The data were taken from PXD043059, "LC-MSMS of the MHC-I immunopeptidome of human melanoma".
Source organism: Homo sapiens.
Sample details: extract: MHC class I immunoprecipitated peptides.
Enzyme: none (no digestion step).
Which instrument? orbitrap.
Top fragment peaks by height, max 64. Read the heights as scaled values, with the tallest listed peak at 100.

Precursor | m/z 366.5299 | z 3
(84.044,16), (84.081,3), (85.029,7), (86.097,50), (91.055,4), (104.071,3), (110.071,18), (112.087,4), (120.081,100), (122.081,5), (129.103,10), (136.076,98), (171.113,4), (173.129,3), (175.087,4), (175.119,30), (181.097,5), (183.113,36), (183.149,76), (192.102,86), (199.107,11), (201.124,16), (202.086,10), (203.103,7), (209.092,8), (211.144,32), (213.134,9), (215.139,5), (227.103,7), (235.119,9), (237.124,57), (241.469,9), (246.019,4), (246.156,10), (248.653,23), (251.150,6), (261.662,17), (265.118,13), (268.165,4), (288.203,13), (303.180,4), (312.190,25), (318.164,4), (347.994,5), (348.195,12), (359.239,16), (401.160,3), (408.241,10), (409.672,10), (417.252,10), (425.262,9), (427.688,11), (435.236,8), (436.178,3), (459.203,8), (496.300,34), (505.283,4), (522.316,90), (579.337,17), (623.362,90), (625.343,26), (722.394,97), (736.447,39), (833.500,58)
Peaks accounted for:
m/z 84.044: imm(E-H2O)
m/z 86.097: imm(L/I)
m/z 110.071: imm(H)
m/z 112.087: imm(R-NH3)
m/z 120.081: imm(F)
m/z 175.119: y_1
m/z 201.124: a_2
m/z 241.469: y_6+++
m/z 246.156: y_2
m/z 248.653: y_4++
m/z 348.195: a_3
m/z 359.239: y_3
m/z 435.236: y_7++
m/z 496.300: y_4
m/z 625.343: y_5
m/z 722.394: y_6
Putative peptide: EVFPEHLAR, 0.99
Modifications: none
Chemical formula: C50H76N14O14
Monoisotopic mass: 1096.5665 Da
Share of listed intensity explained: 33%
Source protein: Serine/threonine-protein kinase LATS2 (LATS2, Q9NRM7)
Residues: 761-769
Species: Homo sapiens
Neutral mass: 1096.568 Da
Probable second peptide in the scan: YTPITPHLR, 3+, precursor 366.54. Ions: b_2 265.118, y_2 288.203, y_3 425.262, y_4 522.316, y_5 623.362, y_6 736.447, y_7 833.500